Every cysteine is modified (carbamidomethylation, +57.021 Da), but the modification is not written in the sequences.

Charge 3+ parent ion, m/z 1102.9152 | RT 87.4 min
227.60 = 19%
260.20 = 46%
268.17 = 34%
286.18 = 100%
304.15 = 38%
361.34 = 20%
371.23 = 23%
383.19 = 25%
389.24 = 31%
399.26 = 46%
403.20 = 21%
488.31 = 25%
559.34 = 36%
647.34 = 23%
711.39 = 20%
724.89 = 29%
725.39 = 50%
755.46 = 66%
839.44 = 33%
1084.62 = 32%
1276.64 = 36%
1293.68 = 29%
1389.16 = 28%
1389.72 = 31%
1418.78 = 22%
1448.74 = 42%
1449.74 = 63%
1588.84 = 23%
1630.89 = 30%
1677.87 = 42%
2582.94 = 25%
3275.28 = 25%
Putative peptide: SVVLMSHLGRPDGVPMPDK(carb)YSLEPVAVELK (speculative)
Ion assignments:
  260.20 y2
  268.17 b3-H2O
  286.18 b3
  371.23 y3-H2O
  389.24 y3
  399.26 b4
  488.31 y4
  559.34 y5
  724.89 b14++
  725.39 b14++ isotope
  755.46 y7
  1084.62 y10
  1276.64 b23++
  1418.78 y12

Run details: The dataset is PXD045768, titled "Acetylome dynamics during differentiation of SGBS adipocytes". The sample comes from Homo sapiens. Sample details: strain: SGBS; material: differentiating adipocytes (cells); treatment: adipogenic differentiation; extract: acetyl-lysine immunoaffinity enriched peptides. The digestion used trypsin. The experiment used Q Exactive HF as its mass spectrometer.